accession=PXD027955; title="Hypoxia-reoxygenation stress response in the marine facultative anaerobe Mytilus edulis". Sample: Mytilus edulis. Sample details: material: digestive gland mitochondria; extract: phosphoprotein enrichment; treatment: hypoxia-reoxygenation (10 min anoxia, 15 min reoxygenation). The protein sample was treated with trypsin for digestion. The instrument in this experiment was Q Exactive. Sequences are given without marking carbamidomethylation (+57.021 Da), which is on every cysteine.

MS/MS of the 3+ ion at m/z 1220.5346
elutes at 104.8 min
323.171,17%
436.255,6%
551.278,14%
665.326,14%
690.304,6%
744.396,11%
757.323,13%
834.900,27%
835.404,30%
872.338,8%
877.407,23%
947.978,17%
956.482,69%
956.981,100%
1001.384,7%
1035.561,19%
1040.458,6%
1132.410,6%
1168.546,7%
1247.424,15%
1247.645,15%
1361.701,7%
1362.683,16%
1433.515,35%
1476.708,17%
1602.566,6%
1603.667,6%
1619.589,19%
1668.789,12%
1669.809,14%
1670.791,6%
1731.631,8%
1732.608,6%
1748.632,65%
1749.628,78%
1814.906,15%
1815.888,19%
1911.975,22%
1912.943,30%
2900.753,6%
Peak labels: [(323.171, "b3-H2O"), (436.255, "int(PPQI)"), (551.278, "int(PPQID)"), (665.326, "int(PPQIDN)"), (690.304, "int(PDYKGE)"), (744.396, "y6"), (757.323, "b6"), (872.338, "b7"), (947.978, "y16-NH3 2+"), (956.482, "y16 2+"), (956.981, "y16 2+ isotope"), (1001.384, "b8"), (1035.561, "y8"), (1132.410, "b9"), (1247.645, "y10"), (1361.701, "y11"), (1433.515, "b12"), (1476.708, "y12"), (1602.566, "b13-NH3"), (1619.589, "b13"), (1731.631, "b14-NH3"), (1748.632, "b14"), (1749.628, "b14 isotope"), (1814.906, "y15"), (1911.975, "y16")]
Likeliest peptide: KPDDWDDEMDGEWEPPQIDNPDYKGEWKPK - 90%
Elemental formula: C163H227N39O56S
Theoretical neutral mass: 3658.5835 Da
Share of listed intensity explained: 73%
Cleavages seen: 13 of 29
Order not fixed by the main ion series: K1-D6, D10-E12, P16-I18, P21-D22, Y23-K24, G25-K30